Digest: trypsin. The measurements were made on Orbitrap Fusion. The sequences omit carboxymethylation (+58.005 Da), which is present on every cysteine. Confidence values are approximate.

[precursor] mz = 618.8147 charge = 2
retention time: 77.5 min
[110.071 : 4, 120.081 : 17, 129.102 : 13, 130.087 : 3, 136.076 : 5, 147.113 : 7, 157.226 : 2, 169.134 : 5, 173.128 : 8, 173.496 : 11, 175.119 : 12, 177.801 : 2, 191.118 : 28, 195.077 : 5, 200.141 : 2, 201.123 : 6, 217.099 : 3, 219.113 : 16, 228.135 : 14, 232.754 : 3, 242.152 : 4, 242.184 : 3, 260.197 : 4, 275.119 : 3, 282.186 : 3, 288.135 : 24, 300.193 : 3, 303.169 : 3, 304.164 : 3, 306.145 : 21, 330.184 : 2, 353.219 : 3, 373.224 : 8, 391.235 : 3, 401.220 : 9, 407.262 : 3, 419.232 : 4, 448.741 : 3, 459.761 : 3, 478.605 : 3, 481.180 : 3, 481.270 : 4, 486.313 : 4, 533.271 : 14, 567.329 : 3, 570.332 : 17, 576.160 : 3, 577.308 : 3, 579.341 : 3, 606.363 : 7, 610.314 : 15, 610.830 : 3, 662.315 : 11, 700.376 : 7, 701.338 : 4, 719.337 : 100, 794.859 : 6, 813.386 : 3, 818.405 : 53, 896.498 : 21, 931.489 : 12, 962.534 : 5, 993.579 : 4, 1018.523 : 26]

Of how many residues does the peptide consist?
Residues: 11.

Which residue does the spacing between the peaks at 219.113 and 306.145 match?
The match is serine (S): gap 87.032, residue mass 87.032.

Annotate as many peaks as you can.
120.081 (immonium F), 173.128 (int. SL-CO), 175.119 (y1), 191.118 (a2), 201.123 (int. SL), 219.113 (b2), 282.186 (int. SLV-H2O), 288.135 (b3-H2O), 300.193 (int. SLV), 304.164 (y2), 306.145 (b3), 391.235 (a4), 401.220 (b4-H2O), 419.232 (b4), 533.271 (y4), 662.315 (y5), 719.337 (y6), 818.405 (y7), 931.489 (y8), 1018.523 (y9)

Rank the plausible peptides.
AFSLVGETQER 0.99

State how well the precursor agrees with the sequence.
From the calculated m/z, 618.8146, an error of +0.2 ppm follows.